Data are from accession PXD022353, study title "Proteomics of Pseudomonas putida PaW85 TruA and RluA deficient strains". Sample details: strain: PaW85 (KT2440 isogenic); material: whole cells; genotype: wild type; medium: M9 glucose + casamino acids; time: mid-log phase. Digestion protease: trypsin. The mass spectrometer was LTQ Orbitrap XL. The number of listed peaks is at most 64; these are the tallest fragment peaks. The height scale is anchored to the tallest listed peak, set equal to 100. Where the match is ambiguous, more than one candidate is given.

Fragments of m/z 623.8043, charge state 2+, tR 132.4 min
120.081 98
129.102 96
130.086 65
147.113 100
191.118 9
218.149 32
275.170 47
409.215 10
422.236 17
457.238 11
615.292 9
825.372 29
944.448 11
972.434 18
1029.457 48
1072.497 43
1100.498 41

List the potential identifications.
FADRFGMFGAK (high, 99%)

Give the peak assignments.
- 147.11: y1
- 120.08: F immonium
- 129.10: y1-H2O
- 130.09: y1-NH3
- 1029.46: b9
- 275.17: y3
- 1072.50: a10
- 1100.50: b10
- 218.15: y2
- 825.37: b7
- 972.43: b8
- 422.24: y4
- 457.24: y8++
- 191.12: a2
- 615.29: precursor-NH3++

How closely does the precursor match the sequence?
Expected m/z 623.8055; deviation -1.9 ppm.

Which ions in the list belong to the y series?
y1, y2, y3, y4 and y8.

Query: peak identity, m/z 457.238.
Ion y8++ is the peak at m/z 457.238: the last 8 residues (RFGMFGAK), charge 2+.